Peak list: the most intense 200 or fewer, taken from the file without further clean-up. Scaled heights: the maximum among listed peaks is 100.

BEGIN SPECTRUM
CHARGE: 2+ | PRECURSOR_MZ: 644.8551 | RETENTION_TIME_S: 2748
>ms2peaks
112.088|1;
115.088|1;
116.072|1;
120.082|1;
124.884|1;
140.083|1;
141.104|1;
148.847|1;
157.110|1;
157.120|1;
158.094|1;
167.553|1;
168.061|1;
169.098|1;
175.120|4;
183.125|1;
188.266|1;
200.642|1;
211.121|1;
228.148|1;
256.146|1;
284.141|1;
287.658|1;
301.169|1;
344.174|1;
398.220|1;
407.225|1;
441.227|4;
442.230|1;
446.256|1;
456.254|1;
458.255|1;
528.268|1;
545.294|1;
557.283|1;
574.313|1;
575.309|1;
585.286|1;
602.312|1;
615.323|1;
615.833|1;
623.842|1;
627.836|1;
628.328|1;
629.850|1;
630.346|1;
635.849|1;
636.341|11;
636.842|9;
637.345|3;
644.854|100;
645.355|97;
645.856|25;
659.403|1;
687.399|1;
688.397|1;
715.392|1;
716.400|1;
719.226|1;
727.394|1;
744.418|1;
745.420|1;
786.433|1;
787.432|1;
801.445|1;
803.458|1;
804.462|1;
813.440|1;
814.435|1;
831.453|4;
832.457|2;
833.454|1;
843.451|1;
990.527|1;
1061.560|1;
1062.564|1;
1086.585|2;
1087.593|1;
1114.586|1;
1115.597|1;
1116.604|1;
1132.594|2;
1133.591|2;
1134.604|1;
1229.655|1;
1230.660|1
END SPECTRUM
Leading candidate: RAAFQLGSPWR
How sure: 99%
PTMs: none | Calculated mass: 1287.6836 Da | Mass error: +9.3 ppm | Taxon: Homo sapiens | Measured neutral mass: 1287.696 Da | Stretches of unproven order: P9-W10
Ion assignments:
112.088  imm. R-NH3
120.082  imm. F
157.110  y1-H2O
158.094  y1-NH3
175.120  y1
211.121  b2-NH3
228.148  b2
256.146  PW-CO internal
284.141  PW internal
287.658  b5++
344.174  y2-NH3
407.225  b8-H2O++
441.227  y3-NH3
442.230  y3-NH3 13C
446.256  b4
458.255  y3
528.268  y4-NH3
545.294  y4
557.283  b5-NH3
574.313  b5
585.286  y5-NH3
602.312  y5
635.849  precursor-H2O++
636.341  precursor-NH3++
636.842  precursor-NH3++ 13C
637.345  precursor-NH3++ 13C2
644.854  precursor++
645.355  precursor++ 13C
645.856  precursor++ 13C2
659.403  a6
687.399  b6
688.397  b6 13C
715.392  y6
716.400  y6 13C
727.394  b7-NH3
744.418  b7
745.420  b7 13C
803.458  a8
804.462  a8 13C
813.440  b8-H2O
831.453  b8
832.457  b8 13C
833.454  b8 13C2
843.451  y7
990.527  y8
1061.560  y9
1062.564  y9 13C
1086.585  a10
1087.593  a10 13C
1114.586  b10
1115.597  b10 13C
1116.604  b10 13C2
1132.594  y10
1133.591  y10 13C
1134.604  y10 13C2

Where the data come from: Sample source (organism): Homo sapiens. The method of fragmentation was HCD.